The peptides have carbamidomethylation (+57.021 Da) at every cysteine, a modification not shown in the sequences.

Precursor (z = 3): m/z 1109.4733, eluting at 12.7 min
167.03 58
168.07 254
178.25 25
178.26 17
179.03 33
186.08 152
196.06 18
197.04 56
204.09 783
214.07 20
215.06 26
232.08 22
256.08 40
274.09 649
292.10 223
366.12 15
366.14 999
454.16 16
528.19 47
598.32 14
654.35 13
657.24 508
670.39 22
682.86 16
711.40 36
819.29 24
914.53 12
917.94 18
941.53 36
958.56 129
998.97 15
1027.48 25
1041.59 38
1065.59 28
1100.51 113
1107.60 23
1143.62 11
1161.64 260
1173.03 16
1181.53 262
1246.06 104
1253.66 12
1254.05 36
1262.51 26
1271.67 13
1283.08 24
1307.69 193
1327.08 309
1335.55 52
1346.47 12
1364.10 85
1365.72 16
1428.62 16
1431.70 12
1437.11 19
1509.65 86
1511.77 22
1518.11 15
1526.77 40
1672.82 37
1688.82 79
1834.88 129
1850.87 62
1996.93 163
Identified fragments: 598.32 is b6 | 711.40 is b7 +I | 168.07 is oxonium HexNAc-2H2O | 186.08 is oxonium HexNAc-H2O | 204.09 is oxonium HexNAc | 274.09 is oxonium NeuAc-H2O | 292.10 is oxonium NeuAc | 366.14 is oxonium HexHexNAc | 528.19 is oxonium Hex2HexNAc | 654.35 is Y1+Fuc++ | 657.24 is oxonium HexHexNAcNeuAc | 682.86 is Y2++ | 958.56 is Y0 | 1161.64 is Y1 | 1307.69 is Y1+Fuc | 1526.77 is Y3 | 1688.82 is Y4 | 1850.87 is Y5
Putative IDs:
#1 TPLTANITK, glycosylated (about 2368 Da of glycan, composition uncertain) [90%]
Precursor neutral mass: 3325.398 Da

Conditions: The sample was obtained from Homo sapiens. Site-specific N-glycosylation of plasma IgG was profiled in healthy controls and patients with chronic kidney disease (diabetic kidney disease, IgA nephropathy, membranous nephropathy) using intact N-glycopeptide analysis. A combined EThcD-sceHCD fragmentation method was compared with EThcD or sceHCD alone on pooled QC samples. Conditions of this sample: material: blood plasma IgG; clinical group: healthy control. Enzyme used for proteolysis: trypsin. These are HCD spectra acquired on Orbitrap Fusion Lumos.